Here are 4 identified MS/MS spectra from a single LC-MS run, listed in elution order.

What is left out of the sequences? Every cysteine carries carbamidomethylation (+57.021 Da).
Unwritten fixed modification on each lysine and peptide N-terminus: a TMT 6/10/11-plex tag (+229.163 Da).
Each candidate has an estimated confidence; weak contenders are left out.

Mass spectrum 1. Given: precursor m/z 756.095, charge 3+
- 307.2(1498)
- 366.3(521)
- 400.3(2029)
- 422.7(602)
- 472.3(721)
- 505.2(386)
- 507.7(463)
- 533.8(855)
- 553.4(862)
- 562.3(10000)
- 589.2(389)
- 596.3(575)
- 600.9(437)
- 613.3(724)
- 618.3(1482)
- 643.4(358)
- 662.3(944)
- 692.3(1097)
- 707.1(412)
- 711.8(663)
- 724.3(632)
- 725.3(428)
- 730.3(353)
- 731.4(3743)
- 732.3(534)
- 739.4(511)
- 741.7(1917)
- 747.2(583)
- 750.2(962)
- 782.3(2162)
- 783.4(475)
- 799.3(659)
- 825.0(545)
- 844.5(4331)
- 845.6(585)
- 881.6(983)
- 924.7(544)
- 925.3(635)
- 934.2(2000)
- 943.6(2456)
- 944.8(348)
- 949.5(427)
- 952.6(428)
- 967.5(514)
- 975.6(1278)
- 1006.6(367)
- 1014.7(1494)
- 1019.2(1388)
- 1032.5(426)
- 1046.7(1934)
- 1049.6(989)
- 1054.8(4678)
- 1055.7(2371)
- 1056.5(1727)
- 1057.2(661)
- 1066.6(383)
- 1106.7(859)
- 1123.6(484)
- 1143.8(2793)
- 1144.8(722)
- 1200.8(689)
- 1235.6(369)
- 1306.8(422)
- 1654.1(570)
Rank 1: STSLLLVAEGPAVGEGRPQR (confidence 0.99)
Explained peaks:
- 307.2(1498) (y5 2+)
- 366.3(521) (?)
- 400.3(2029) (y3 or y7 2+)
- 422.7(602) (?)
- 472.3(721) (?)
- 505.2(386) (b3)
- 507.7(463) (?)
- 533.8(855) (y10 2+)
- 553.4(862) (y11-H2O 2+)
- 562.3(10000) (y11 2+)
- 589.2(389) (?)
- 596.3(575) (y5-NH3)
- 600.9(437) (b10 2+)
- 613.3(724) (y5)
- 618.3(1482) (b4)
- 643.4(358) (?)
- 662.3(944) (y13 2+)
- 692.3(1097) (?)
- 707.1(412) (?)
- 711.8(663) (y14 2+)
- 724.3(632) (y6-H2O)
- 725.3(428) (?)
- 730.3(353) (?)
- 731.4(3743) (b5)
- 732.3(534) (b5 isotope)
- 739.4(511) (?)
- 741.7(1917) (?)
- 747.2(583) (?)
- 750.2(962) (parent-H2O 3+)
- 782.3(2162) (y7-NH3)
- 783.4(475) (y7-NH3 isotope)
- 799.3(659) (y7)
- 825.0(545) (y16 2+)
- 844.5(4331) (b6)
- 845.6(585) (b6 isotope)
- 881.6(983) (y17 2+)
- 924.7(544) (?)
- 925.3(635) (?)
- 934.2(2000) (b17 2+)
- 943.6(2456) (b7)
- 944.8(348) (b7 isotope)
- 949.5(427) (?)
- 952.6(428) (y9-NH3)
- 967.5(514) (?)
- 975.6(1278) (y19 2+)
- 1006.6(367) (?)
- 1014.7(1494) (b8)
- 1019.2(1388) (?)
- 1032.5(426) (?)
- 1046.7(1934) (b19 2+)
- 1049.6(989) (?)
- 1054.8(4678) (?)
- 1055.7(2371) (?)
- 1056.5(1727) (?)
- 1057.2(661) (?)
- 1066.6(383) (y10)
- 1106.7(859) (?)
- 1123.6(484) (y11)
- 1143.8(2793) (b9)
- 1144.8(722) (b9 isotope)
- 1200.8(689) (b10)
- 1235.6(369) (y12-NH3)
- 1306.8(422) (?)
- 1654.1(570) (b15)

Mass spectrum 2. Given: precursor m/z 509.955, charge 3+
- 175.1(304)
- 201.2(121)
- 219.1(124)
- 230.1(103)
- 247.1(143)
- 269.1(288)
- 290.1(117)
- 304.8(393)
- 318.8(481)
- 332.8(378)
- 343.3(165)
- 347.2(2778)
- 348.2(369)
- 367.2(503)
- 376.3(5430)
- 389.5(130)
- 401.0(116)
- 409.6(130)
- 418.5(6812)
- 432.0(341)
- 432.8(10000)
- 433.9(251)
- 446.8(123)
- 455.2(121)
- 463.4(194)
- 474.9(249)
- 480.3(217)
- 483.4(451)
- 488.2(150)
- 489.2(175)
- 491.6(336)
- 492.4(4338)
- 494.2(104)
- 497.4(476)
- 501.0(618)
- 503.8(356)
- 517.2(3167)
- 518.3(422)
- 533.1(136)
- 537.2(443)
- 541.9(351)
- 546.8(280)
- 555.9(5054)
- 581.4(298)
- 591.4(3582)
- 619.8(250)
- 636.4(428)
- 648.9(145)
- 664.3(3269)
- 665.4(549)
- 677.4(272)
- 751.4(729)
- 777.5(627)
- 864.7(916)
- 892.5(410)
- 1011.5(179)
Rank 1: HIGVDLFVAGDR (confidence 0.99)
Explained peaks:
- 175.1(304) (y1)
- 201.2(121) (?)
- 219.1(124) (?)
- 230.1(103) (?)
- 247.1(143) (?)
- 269.1(288) (b3 2+)
- 290.1(117) (?)
- 304.8(393) (?)
- 318.8(481) (b4 2+)
- 332.8(378) (y6 2+)
- 343.3(165) (?)
- 347.2(2778) (y3)
- 348.2(369) (?)
- 367.2(503) (b1)
- 376.3(5430) (b5 2+)
- 389.5(130) (?)
- 401.0(116) (?)
- 409.6(130) (?)
- 418.5(6812) (y4)
- 432.0(341) (?)
- 432.8(10000) (b6 2+)
- 433.9(251) (?)
- 446.8(123) (?)
- 455.2(121) (?)
- 463.4(194) (?)
- 474.9(249) (?)
- 480.3(217) (b2)
- 483.4(451) (?)
- 488.2(150) (?)
- 489.2(175) (?)
- 491.6(336) (?)
- 492.4(4338) (?)
- 494.2(104) (?)
- 497.4(476) (b7-H2O 2+)
- 501.0(618) (?)
- 503.8(356) (?)
- 517.2(3167) (y5)
- 518.3(422) (y5 isotope)
- 533.1(136) (?)
- 537.2(443) (b3)
- 541.9(351) (?)
- 546.8(280) (b8-H2O 2+)
- 555.9(5054) (b8 2+)
- 581.4(298) (y11 2+)
- 591.4(3582) (b9 2+)
- 619.8(250) (?)
- 636.4(428) (b4)
- 648.9(145) (?)
- 664.3(3269) (y6)
- 665.4(549) (y6 isotope)
- 677.4(272) (b11 2+)
- 751.4(729) (b5)
- 777.5(627) (y7)
- 864.7(916) (b6)
- 892.5(410) (y8)
- 1011.5(179) (?)

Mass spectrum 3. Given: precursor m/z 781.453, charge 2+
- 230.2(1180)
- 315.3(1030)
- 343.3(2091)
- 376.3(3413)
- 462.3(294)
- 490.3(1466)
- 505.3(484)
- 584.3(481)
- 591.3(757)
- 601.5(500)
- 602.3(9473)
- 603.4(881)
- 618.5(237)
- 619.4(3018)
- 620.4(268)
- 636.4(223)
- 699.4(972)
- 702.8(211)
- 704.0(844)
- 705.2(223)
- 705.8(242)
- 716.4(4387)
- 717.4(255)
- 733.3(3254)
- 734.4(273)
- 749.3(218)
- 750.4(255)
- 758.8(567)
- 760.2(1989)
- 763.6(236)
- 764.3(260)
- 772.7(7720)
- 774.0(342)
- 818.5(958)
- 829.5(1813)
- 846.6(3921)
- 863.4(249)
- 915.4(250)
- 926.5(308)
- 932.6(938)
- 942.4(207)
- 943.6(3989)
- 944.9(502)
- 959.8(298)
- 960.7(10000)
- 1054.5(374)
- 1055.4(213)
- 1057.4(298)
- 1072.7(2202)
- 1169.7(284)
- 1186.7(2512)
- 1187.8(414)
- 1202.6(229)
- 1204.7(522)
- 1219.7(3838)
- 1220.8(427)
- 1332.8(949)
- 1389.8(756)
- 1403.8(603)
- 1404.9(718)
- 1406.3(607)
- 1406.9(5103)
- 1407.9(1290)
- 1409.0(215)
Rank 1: LFENLNPEK (confidence 0.99)
Explained peaks:
- 230.2(1180) (?)
- 315.3(1030) (a1)
- 343.3(2091) (b1)
- 376.3(3413) (y1)
- 462.3(294) (a2)
- 490.3(1466) (b2)
- 505.3(484) (y2)
- 584.3(481) (y3-H2O)
- 591.3(757) (a3)
- 601.5(500) (b3-H2O)
- 602.3(9473) (y3)
- 603.4(881) (y3 isotope)
- 618.5(237) (?)
- 619.4(3018) (b3)
- 620.4(268) (b3 isotope)
- 636.4(223) (?)
- 699.4(972) (y4-NH3)
- 702.8(211) (?)
- 704.0(844) (?)
- 705.2(223) (?)
- 705.8(242) (?)
- 716.4(4387) (y4)
- 717.4(255) (y4 isotope)
- 733.3(3254) (b4)
- 734.4(273) (b4 isotope)
- 749.3(218) (?)
- 750.4(255) (?)
- 758.8(567) (?)
- 760.2(1989) (?)
- 763.6(236) (?)
- 764.3(260) (?)
- 772.7(7720) (parent-H2O 2+)
- 774.0(342) (?)
- 818.5(958) (a5)
- 829.5(1813) (y5 or b5-NH3)
- 846.6(3921) (b5)
- 863.4(249) (?)
- 915.4(250) (?)
- 926.5(308) (y6-NH3)
- 932.6(938) (a6)
- 942.4(207) (b6-H2O)
- 943.6(3989) (y6)
- 944.9(502) (?)
- 959.8(298) (?)
- 960.7(10000) (b6)
- 1054.5(374) (y7-H2O)
- 1055.4(213) (y7-H2O isotope)
- 1057.4(298) (b7)
- 1072.7(2202) (y7)
- 1169.7(284) (b8-NH3)
- 1186.7(2512) (b8)
- 1187.8(414) (b8 isotope)
- 1202.6(229) (y8-NH3)
- 1204.7(522) (?)
- 1219.7(3838) (y8)
- 1220.8(427) (y8 isotope)
- 1332.8(949) (?)
- 1389.8(756) (?)
- 1403.8(603) (?)
- 1404.9(718) (?)
- 1406.3(607) (?)
- 1406.9(5103) (?)
- 1407.9(1290) (?)
- 1409.0(215) (?)

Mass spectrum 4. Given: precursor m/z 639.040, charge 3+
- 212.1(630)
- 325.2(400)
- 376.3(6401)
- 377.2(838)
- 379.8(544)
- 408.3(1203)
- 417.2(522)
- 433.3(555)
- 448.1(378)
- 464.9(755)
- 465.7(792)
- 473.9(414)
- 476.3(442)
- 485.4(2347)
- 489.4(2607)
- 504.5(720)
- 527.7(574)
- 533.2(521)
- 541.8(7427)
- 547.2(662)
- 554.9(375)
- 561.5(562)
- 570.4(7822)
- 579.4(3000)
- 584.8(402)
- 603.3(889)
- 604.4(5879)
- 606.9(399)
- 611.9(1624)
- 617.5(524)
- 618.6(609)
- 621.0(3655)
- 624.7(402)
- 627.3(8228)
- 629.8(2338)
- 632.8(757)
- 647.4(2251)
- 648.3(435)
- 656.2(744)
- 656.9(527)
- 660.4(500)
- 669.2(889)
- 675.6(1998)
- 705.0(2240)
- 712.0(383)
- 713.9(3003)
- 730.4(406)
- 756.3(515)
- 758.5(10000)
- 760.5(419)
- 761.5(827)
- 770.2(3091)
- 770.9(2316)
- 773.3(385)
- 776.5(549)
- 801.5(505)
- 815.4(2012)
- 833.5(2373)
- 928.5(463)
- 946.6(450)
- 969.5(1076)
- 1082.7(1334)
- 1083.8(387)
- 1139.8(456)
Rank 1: LTWQPNLGTADLK (confidence 0.99)
Explained peaks:
- 212.1(630) (?)
- 325.2(400) (?)
- 376.3(6401) (y1)
- 377.2(838) (y1 isotope)
- 379.8(544) (?)
- 408.3(1203) (y6-H2O 2+)
- 417.2(522) (y6 2+)
- 433.3(555) (?)
- 448.1(378) (?)
- 464.9(755) (y7-H2O 2+)
- 465.7(792) (?)
- 473.9(414) (y7 2+)
- 476.3(442) (b6-H2O 2+)
- 485.4(2347) (b6 2+)
- 489.4(2607) (y2)
- 504.5(720) (?)
- 527.7(574) (?)
- 533.2(521) (?)
- 541.8(7427) (b7 2+)
- 547.2(662) (?)
- 554.9(375) (?)
- 561.5(562) (b8-H2O 2+)
- 570.4(7822) (b8 2+)
- 579.4(3000) (y9 2+)
- 584.8(402) (?)
- 603.3(889) (?)
- 604.4(5879) (y3)
- 606.9(399) (?)
- 611.9(1624) (b9-H2O 2+)
- 617.5(524) (?)
- 618.6(609) (?)
- 621.0(3655) (b9 2+)
- 624.7(402) (?)
- 627.3(8228) (?)
- 629.8(2338) (?)
- 632.8(757) (?)
- 647.4(2251) (b10-H2O 2+)
- 648.3(435) (?)
- 656.2(744) (?)
- 656.9(527) (?)
- 660.4(500) (?)
- 669.2(889) (?)
- 675.6(1998) (y4)
- 705.0(2240) (b11-H2O 2+)
- 712.0(383) (?)
- 713.9(3003) (b11 2+)
- 730.4(406) (a4)
- 756.3(515) (?)
- 758.5(10000) (b4)
- 760.5(419) (?)
- 761.5(827) (b12-H2O 2+)
- 770.2(3091) (b12 2+)
- 770.9(2316) (?)
- 773.3(385) (?)
- 776.5(549) (y5)
- 801.5(505) (?)
- 815.4(2012) (?)
- 833.5(2373) (y6)
- 928.5(463) (?)
- 946.6(450) (y7)
- 969.5(1076) (b6)
- 1082.7(1334) (b7)
- 1083.8(387) (b7 isotope)
- 1139.8(456) (b8)

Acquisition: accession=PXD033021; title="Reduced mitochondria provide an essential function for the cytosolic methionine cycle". Sample source (organism): Paratrimastix pyriformis. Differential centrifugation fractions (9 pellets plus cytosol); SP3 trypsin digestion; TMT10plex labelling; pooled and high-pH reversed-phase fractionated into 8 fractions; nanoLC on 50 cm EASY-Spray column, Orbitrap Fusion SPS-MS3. The peptides come from proteins digested with trypsin. The peptide ions were fragmented by CID; the mass spectrometer was Orbitrap Fusion. Fragment masses are of low resolution, good to about 0.5 m/z.